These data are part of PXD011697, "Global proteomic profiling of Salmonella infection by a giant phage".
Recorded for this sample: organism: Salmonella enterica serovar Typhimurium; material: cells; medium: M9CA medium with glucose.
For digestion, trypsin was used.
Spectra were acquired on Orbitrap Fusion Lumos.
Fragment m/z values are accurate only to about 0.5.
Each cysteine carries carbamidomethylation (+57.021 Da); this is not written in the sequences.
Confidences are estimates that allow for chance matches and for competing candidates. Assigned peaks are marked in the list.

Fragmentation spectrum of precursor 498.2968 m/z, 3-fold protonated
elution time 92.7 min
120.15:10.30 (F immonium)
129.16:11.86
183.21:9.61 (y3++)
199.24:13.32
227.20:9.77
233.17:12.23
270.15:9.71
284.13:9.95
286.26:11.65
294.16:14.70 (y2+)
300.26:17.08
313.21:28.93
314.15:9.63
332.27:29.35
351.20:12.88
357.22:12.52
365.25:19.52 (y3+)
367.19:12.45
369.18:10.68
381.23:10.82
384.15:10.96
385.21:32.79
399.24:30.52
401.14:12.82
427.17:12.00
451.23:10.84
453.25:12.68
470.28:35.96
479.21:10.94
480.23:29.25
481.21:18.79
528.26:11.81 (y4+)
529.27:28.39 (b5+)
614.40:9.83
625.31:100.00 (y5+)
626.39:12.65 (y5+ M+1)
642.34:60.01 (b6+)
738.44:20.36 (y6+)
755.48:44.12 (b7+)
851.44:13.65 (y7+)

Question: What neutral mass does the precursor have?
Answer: 1491.869 Da; that is (m/z − 1.00728) times 3.

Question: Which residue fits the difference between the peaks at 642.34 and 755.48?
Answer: The gap equals 113.14 and corresponds to leucine or isoleucine (L/I), which has a residue mass of 113.08.

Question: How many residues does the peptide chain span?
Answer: 13 residues long.

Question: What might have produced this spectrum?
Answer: KDTLAILLPYAFK
Match confidence: 0.99